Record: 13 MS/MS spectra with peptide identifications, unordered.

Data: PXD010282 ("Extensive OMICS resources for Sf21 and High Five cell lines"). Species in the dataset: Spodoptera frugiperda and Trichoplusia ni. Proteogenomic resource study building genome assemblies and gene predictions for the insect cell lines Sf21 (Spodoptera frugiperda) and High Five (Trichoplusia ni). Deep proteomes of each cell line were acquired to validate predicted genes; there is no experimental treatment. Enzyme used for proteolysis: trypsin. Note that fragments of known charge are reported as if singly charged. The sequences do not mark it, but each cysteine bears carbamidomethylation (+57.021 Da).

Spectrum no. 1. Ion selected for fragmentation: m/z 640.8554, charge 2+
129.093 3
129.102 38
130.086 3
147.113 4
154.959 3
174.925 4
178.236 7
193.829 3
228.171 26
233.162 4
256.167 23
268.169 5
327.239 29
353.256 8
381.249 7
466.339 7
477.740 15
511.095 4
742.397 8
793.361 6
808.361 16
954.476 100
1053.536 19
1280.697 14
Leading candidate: VKVPDHMDLVK
How sure: good
PTMs: none
Matched intensity: 72%
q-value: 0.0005
Residues the ladder does not order: V1-K2, P4-D5, H6-V10
Matched peaks: 954.48 is y8; 129.10 is y1-H2O; 327.24 is b3; 228.17 is b2; 1053.54 is y9; 477.74 is y8(2+); 1280.70 is parent; 742.40 is y6; 147.11 is y1; 130.09 is y1-NH3

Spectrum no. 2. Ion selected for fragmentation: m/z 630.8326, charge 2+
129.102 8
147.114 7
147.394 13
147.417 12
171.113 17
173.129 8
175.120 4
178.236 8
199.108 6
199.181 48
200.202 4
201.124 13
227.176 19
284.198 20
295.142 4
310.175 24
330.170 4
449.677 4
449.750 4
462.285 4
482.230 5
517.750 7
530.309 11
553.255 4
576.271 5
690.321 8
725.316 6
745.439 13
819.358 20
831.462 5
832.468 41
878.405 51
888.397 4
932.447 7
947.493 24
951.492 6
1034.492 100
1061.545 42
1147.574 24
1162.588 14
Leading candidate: LLGVSTHQDYK
How sure: firm
PTMs: none
Matched intensity: 54%
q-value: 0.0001
Residues the ladder does not order: S5-T6, H7-D9
Matched peaks: 1034.49 is y9; 878.41 is y7; 199.18 is a2; 310.18 is y2; 1147.57 is y10; 284.20 is b3; 227.18 is b2; 171.11 is LG internal; 690.32 is y5; 129.10 is y1-H2O; 517.75 is y9(2+); 147.11 is y1; 951.49 is b9

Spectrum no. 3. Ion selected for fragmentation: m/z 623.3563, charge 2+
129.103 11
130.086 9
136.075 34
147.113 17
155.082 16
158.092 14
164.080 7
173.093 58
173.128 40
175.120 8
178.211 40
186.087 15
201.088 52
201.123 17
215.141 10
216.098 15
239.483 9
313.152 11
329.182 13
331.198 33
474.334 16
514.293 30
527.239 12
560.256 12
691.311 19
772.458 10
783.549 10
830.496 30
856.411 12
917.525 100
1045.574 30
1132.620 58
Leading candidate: ISQSDQITLLK
How sure: firm
PTMs: none
Matched intensity: 48%
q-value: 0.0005
Residues the ladder does not order: D5-I7, T8-L10
Matched peaks: 917.53 is y8; 1132.62 is y10; 173.13 is a2; 830.50 is y7; 514.29 is y9-H2O(2+); 147.11 is y1; 201.12 is b2; 474.33 is y4; 216.10 is SQ internal; 329.18 is b3; 856.41 is b8-NH3; 129.10 is y1-H2O; 130.09 is y1-NH3

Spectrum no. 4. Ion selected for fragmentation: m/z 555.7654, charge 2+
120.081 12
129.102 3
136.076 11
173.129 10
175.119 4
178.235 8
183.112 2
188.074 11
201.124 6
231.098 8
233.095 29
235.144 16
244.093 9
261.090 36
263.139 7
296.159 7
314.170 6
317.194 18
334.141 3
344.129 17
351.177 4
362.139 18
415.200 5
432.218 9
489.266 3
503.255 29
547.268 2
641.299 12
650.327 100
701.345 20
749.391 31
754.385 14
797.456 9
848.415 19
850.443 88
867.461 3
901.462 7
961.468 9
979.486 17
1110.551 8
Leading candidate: METVFADAAR
How sure: firm
PTMs: none
Matched intensity: 71%
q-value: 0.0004
Residues the ladder does not order: none
Matched peaks: 650.33 is y6; 850.44 is y8; 261.09 is b2; 749.39 is y7; 233.10 is a2; 503.26 is y5; 317.19 is y3; 362.14 is b3; 979.49 is y9; 344.13 is b3-H2O; 120.08 is imm F; 173.13 is TV-CO internal; 961.47 is y9-H2O; 432.22 is y4; 231.10 is ET internal; 201.12 is TV internal; 175.12 is y1; 334.14 is a3; 183.11 is TV-H2O internal

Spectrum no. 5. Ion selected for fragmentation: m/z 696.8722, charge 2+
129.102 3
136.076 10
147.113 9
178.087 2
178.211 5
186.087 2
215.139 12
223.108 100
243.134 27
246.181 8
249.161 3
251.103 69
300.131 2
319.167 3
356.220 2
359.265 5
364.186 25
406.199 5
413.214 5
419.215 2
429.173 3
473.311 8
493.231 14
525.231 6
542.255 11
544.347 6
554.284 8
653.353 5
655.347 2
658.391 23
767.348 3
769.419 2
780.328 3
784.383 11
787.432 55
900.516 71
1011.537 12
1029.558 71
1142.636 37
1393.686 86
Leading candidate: SYLEIENANIVK
How sure: firm
PTMs: none
Matched intensity: 79%
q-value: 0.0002
Residues the ladder does not order: none
Matched peaks: 223.11 is a2; 900.52 is y8; 1029.56 is y9; 251.10 is b2; 787.43 is y7; 1142.64 is y10; 243.13 is LE internal; 364.19 is b3; 658.39 is y6; 493.23 is b4; 215.14 is LE-CO internal; 136.08 is imm Y; 147.11 is y1; 473.31 is y4; 246.18 is y2; 544.35 is y5; 653.35 is y11(2+); 413.21 is NANI internal; 406.20 is YLE internal; 359.27 is y3; 129.10 is y1-H2O; 429.17 is ENAN internal; 300.13 is NAN internal; 769.42 is y7-H2O; 356.22 is LEI internal; 186.09 is NA internal

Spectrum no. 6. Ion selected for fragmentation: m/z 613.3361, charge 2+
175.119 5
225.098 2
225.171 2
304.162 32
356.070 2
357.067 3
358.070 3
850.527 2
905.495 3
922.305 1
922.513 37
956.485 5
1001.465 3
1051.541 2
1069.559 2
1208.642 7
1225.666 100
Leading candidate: RIPQNVVDER
How sure: good
PTMs: none
Matched intensity: 88%
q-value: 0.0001
Residues the ladder does not order: P3-D8
Matched peaks: 1225.67 is parent; 922.51 is b8; 304.16 is y2; 175.12 is y1; 956.49 is y8; 905.50 is b8-NH3; 1051.54 is b9; 1069.56 is y9

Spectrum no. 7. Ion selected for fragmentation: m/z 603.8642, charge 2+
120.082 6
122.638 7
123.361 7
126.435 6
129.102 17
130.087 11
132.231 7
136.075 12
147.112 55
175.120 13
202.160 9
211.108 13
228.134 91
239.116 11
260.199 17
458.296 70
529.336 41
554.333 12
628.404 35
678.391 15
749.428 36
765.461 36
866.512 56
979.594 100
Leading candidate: VQLTHVAPTLK
How sure: firm
PTMs: none
Matched intensity: 90%
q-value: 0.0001
Residues the ladder does not order: P8-T9
Matched peaks: 979.59 is y9; 228.13 is b2; 458.30 is y4; 866.51 is y8; 147.11 is y1; 529.34 is y5; 749.43 is b7; 765.46 is y7; 628.40 is y6; 260.20 is y2; 129.10 is y1-H2O; 678.39 is b6; 211.11 is b2-NH3; 554.33 is y10(2+); 239.12 is TH internal; 130.09 is y1-NH3

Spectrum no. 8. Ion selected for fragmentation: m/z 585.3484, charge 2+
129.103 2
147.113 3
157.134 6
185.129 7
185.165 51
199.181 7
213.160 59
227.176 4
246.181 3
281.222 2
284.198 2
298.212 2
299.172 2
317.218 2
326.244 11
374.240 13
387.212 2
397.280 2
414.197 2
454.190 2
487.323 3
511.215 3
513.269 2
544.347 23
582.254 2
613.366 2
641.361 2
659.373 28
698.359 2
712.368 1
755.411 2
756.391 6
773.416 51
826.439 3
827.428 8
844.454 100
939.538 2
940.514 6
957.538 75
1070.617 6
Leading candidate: VLLADEIIQR
How sure: firm
PTMs: none
Matched intensity: 80%
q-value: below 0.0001
Residues the ladder does not order: D5-R10
Matched peaks: 844.45 is y7; 957.54 is y8; 213.16 is b2; 773.42 is y6; 185.17 is a2; 326.24 is b3; 827.43 is y7-NH3; 199.18 is LL-CO internal; 185.13 is LA internal; 756.39 is y6-NH3; 1070.62 is y9; 157.13 is LA-CO internal; 940.51 is y8-NH3; 227.18 is LL internal; 826.44 is y7-H2O; 755.41 is y6-H2O; 387.21 is y6(2+); 397.28 is b4; 298.21 is LLA internal

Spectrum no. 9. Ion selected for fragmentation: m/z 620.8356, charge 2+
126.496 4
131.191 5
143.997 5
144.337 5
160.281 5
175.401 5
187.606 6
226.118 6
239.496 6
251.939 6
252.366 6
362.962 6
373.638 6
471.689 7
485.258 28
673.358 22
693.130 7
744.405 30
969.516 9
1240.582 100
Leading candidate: LASPQATASAAPR
How sure: good
PTMs: none
Matched intensity: 32%
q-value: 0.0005
Residues the ladder does not order: L1-S3, P4-Q5, T7-A11, P12-R13
Matched peaks: 744.41 is y8; 485.26 is y10(2+); 673.36 is y7; 969.52 is b11

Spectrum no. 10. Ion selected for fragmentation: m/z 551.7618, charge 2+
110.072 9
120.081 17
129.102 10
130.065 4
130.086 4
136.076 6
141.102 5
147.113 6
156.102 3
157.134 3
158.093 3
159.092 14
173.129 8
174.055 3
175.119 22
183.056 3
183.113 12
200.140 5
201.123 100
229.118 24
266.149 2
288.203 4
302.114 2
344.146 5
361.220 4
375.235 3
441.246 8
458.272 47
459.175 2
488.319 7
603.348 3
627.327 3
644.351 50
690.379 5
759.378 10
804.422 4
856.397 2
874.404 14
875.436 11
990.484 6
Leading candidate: DLDDWPSVR
How sure: firm
PTMs: none
Matched intensity: 69%
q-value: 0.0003
Residues the ladder does not order: D1-L2, S7-V8
Matched peaks: 201.12 is a2; 644.35 is y5; 458.27 is y4; 229.12 is b2; 175.12 is y1; 159.09 is imm W; 874.40 is y7; 759.38 is y6; 441.25 is y4-NH3; 344.15 is b3; 361.22 is y3; 158.09 is y1-NH3; 627.33 is y5-NH3; 459.18 is b4; 856.40 is y7-H2O; 302.11 is DW internal

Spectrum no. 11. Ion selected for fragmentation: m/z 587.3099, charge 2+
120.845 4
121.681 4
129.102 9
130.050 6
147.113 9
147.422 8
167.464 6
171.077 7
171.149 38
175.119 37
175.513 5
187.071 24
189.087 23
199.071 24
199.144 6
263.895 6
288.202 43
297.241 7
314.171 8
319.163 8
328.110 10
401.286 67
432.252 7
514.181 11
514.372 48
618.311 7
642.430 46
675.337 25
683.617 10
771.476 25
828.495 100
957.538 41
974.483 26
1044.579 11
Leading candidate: ESEGEQIILR
How sure: firm
PTMs: none
Matched intensity: 70%
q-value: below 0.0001
Residues the ladder does not order: none
Matched peaks: 828.50 is y7; 401.29 is y3; 514.37 is y4; 642.43 is y5; 288.20 is y2; 957.54 is y8; 175.12 is y1; 771.48 is y6; 199.07 is b2-H2O; 187.07 is EG internal; 189.09 is a2; 514.18 is b5-H2O; 1044.58 is y9

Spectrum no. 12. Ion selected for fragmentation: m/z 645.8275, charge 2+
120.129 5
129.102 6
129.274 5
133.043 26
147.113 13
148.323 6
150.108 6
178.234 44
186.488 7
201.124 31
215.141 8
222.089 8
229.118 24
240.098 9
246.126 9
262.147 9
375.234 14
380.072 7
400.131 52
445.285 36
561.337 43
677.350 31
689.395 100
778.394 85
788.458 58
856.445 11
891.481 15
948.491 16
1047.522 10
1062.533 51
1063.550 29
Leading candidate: VENCVQSVISR
How sure: firm
PTMs: only the fixed ones
Matched intensity: 48%
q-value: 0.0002
Residues the ladder does not order: V1-E2, S7-V8, S10-R11
Matched peaks: 689.40 is y6; 788.46 is y7; 1062.53 is y9; 561.34 is y5; 201.12 is a2; 133.04 is imm C(cam); 229.12 is b2; 948.49 is y8; 375.23 is y3; 262.15 is y2

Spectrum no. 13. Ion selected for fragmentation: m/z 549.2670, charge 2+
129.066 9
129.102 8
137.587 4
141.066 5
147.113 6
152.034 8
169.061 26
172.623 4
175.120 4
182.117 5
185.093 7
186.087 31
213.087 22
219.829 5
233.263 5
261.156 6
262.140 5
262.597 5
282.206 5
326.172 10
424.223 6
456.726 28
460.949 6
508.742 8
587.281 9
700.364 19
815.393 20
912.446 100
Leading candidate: GQPDLYYNK
How sure: firm
PTMs: none
Matched intensity: 79%
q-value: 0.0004
Residues the ladder does not order: G1-Q2
Matched peaks: 912.45 is y7; 186.09 is b2; 456.73 is y7(2+); 169.06 is b2-NH3; 213.09 is PD internal; 815.39 is y6; 700.36 is y5; 326.17 is PDL internal; 587.28 is y4; 129.10 is y1-H2O; 185.09 is PD-CO internal; 261.16 is y2; 424.22 is y3; 147.11 is y1